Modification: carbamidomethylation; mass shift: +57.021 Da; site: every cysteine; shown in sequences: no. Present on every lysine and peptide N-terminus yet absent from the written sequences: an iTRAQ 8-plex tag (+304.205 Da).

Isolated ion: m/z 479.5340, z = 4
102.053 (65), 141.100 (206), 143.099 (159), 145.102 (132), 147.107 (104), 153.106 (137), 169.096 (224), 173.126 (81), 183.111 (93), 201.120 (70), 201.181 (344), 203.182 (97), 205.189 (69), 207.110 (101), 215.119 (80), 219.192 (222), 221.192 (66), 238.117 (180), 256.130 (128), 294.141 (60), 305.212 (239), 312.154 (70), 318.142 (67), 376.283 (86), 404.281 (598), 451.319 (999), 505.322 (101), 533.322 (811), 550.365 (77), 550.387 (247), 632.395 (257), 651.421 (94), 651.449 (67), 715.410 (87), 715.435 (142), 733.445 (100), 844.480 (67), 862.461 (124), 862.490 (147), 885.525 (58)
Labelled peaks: 451.319 is y1+ +K, 550.387 is y2+ +V, 885.525 is y5+ +SFT, 404.281 is b1+ +V, 533.322 is b2+ +E, 632.395 is b3+ +V, 733.445 is b4+ +T, 862.490 is b5+ +E, 715.435 is b4-H2O+, 844.480 is b5-H2O+, 376.283 is a1+, 505.322 is a2+, 169.096 is int(PA), 238.117 is int(PAS-H2O), 256.130 is int(PAS), 305.212 is tag ion
Top candidate: VEVTEPASFTVK
Conf.: 0.99
Modifications: only the fixed ones; Precursor error: +7.6 ppm; Backbone bonds with an ion: 8 of 11; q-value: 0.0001; Source protein: Single-stranded DNA binding protein Ssb-like OB fold domain-containing protein (Ahy_A03g011090, A0A445DPJ7); Measured neutral mass: 1914.107 Da

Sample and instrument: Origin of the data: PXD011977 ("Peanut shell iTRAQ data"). The sample analysed here came from Arachis hypogaea. Sample details: run type: fraction series; material: shell; extract: high-pH reversed-phase peptide fraction; itraq channels: mixed treatment conditions. Proteins were subjected to digestion with trypsin. Which instrument? TripleTOF 5600.